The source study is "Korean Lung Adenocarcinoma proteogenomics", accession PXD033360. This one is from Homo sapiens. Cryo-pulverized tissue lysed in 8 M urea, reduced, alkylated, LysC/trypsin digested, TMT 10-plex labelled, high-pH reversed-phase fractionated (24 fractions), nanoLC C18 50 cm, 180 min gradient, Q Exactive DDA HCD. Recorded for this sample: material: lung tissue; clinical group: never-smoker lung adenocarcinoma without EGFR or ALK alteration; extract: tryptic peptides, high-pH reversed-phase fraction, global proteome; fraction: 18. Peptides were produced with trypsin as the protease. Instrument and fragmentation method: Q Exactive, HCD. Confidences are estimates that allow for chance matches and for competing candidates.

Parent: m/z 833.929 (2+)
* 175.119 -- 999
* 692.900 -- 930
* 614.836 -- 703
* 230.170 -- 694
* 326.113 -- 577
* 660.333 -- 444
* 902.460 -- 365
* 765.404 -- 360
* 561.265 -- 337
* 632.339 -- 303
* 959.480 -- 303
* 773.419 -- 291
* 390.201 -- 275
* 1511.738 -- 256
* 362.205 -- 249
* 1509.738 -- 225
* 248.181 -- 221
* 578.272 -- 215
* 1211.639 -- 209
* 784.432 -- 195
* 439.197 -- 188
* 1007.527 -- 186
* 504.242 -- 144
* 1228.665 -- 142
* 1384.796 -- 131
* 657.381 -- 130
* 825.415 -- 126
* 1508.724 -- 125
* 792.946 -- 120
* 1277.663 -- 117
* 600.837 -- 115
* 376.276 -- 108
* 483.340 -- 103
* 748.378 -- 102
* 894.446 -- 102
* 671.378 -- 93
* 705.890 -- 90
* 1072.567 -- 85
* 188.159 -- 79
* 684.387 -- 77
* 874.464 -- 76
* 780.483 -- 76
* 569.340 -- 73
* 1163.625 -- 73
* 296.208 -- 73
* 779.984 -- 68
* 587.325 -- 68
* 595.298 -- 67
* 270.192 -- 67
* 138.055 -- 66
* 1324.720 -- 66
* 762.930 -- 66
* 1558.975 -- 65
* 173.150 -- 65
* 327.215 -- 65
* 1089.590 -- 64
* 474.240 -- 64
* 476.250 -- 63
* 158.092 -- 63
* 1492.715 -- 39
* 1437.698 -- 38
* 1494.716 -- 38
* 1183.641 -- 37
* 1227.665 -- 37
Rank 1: [TMT6plex]-C[Carbamidomethyl]NGVLEGIRIC[Trioxidation]R, probability 90%
Molecular formula: C64[13C]4H120N21[15N]O22S2
Calculated mass: 1665.8494 Da
Backbone bonds with an ion: 11 of 11
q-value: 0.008
Observed mass: 1665.843 Da
Labelled peaks: 175.119 [y1] | 326.113 [y2] | 439.197 [y3] | 595.298 [y4] | 765.404 [y6] | 894.446 [y7] | 1007.527 [y8] | 1163.625 [y10] | 1277.663 [y11] | 390.201 [b1] | 504.242 [b2] | 561.265 [b3] | 660.333 [b4] | 773.419 [b5] | 902.460 [b6] | 959.480 [b7] | 1072.567 [b8] | 1228.665 [b9] | 614.836 [b9^2+] | 671.378 [b10^2+] | 158.092 [y1-17] | 578.272 [y4-17] | 748.378 [y6-17] | 1211.639 [b9-17] | 1324.720 [b10-17] | 362.205 [a1] | 476.250 [a2] | 632.339 [a4] | 874.464 [a6] | 825.415 [precursor-17^2+] | 270.192 [int IR] | 327.215 [int GIR] | 230.170 [whole tag]